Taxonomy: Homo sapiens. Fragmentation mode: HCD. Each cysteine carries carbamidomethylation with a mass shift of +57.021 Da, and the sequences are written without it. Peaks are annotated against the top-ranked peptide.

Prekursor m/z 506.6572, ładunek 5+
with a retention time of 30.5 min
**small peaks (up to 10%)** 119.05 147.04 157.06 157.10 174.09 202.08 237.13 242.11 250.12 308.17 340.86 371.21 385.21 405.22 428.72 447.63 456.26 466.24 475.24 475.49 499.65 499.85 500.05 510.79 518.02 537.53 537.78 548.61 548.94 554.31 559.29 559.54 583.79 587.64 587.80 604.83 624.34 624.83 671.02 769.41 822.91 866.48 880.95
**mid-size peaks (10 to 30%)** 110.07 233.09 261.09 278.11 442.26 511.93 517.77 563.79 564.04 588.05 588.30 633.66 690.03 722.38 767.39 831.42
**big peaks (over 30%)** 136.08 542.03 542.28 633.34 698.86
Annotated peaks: 633.34 [y12^2], 136.08 [imm. Y], 698.86 [y13^2], 722.38 [y20^3], 110.07 [imm. H], 690.03 [y19^3], 278.11 [b2], 442.26 [y8^2], 767.39 [y14^2], 261.09 [b2-NH3], 831.42 [y15^2], 511.93 [y14^3], 510.79 [y9^2], 554.31 [y10^2], 456.26 [y4], 604.83 [y11^2], 880.95 [y16^2], 587.64 [y16^3], 308.17 [internal GLH], 466.24 [y13^3], 624.83 [y12-NH3^2], 174.09 [internal NS-CO], 671.02 [y18^3], 624.34 [y12-H2O^2], 340.86 [y9^3], 405.22 [internal PGLH], 202.08 [internal NS], 250.12 [a2], 866.48 [y8-NH3], 242.11 [internal SPG], 237.13 [internal HV], 822.91 [y15-NH3^2]
Top candidate: YNSPGLHVQHMGTSHGITRPSPR
Assignment confidence: 99%
Alternative assignments: none in contention
PTMs: none
Molecular formula: C108H169N37O32S
Monoisotopic mass: 2528.2455 Da
Explained intensity: 59%
Protein: Coiled-coil domain-containing protein 6 (CCDC6, Q16204)
Residues: 393-415
Neutral mass: 2528.250 Da